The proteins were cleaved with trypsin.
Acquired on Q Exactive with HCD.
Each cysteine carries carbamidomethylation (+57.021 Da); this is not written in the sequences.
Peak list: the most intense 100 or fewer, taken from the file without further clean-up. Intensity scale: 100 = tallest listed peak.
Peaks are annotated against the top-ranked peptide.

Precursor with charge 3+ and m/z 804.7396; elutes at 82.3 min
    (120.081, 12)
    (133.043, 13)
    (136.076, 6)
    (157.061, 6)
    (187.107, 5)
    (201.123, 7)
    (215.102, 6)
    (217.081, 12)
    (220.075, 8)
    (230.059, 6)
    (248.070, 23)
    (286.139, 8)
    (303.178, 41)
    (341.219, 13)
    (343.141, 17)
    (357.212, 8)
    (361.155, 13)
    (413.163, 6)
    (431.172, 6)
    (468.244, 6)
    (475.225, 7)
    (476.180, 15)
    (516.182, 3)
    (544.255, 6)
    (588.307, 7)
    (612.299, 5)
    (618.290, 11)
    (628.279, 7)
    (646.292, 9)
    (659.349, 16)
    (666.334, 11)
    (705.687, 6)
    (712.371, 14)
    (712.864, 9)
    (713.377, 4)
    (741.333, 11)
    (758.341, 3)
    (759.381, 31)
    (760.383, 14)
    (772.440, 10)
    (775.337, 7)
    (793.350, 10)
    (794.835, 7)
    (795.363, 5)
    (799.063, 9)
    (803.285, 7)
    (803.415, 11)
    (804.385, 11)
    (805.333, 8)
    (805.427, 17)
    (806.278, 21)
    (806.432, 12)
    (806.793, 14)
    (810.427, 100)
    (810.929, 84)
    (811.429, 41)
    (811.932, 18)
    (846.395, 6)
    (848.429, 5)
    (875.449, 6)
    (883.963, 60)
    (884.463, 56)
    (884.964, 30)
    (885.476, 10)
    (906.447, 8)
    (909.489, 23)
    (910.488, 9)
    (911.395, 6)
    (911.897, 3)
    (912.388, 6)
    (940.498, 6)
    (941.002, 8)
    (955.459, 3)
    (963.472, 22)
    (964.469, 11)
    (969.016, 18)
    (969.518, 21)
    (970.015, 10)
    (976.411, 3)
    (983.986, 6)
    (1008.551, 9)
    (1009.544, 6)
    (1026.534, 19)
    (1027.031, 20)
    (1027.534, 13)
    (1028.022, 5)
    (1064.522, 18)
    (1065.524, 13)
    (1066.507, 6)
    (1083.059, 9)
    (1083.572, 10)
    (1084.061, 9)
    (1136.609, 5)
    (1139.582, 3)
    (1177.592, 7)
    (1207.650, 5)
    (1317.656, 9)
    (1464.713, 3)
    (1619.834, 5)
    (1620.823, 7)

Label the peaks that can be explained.
303.178 is y2 +QR, 475.225 is y4 +GD, 588.307 is y5 +L, 659.349 is y6 +A, 772.440 is y7 +L, 909.489 is y8 +H, 1008.551 is y9 +V, 1136.609 is y10 +Q, 1207.650 is y11 +A, 712.371 is y13++ +SE, 1619.834 is y15 +PV, 810.427 is y15++, 883.963 is y16++ +F, 940.498 is y17++ +L, 969.016 is y18++ +G, 1026.534 is y19++ +D, 1083.059 is y20++ +L, 248.070 is b2 +CS, 361.155 is b3 +L, 476.180 is b4 +D, 646.292 is b6 +GL, 793.350 is b7 +F, 286.139 is y5-NH3++, 875.449 is y16-NH3++, 230.059 is b2-H2O, 343.141 is b3-H2O, 628.279 is b6-H2O, 775.337 is b7-H2O, 133.043 is a1, 220.075 is a2, 618.290 is a6, 799.063 is parent-NH3+++, 187.107 is int(VS), 201.123 is int(SL), 217.081 is int(SE), 612.299 is int(PVSEAQ), 120.081 is Imm-F, 810.929 is y15++ 13C, 811.429 is y15++ 13C2, 811.932 is y15++ 13C3, 884.463 is y16++ 13C, 884.964 is y16++ 13C2, 910.488 is y8 13C, 941.002 is y17++ 13C, 969.518 is y18++ 13C, 970.015 is y18++ 13C2, 1027.031 is y19++ 13C, 1027.534 is y19++ 13C2

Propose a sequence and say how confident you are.
CSLDGLFPVSEAQVHLALGDQR, high

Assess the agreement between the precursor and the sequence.
The m/z calculates to 804.7374, so the error is +2.7 ppm.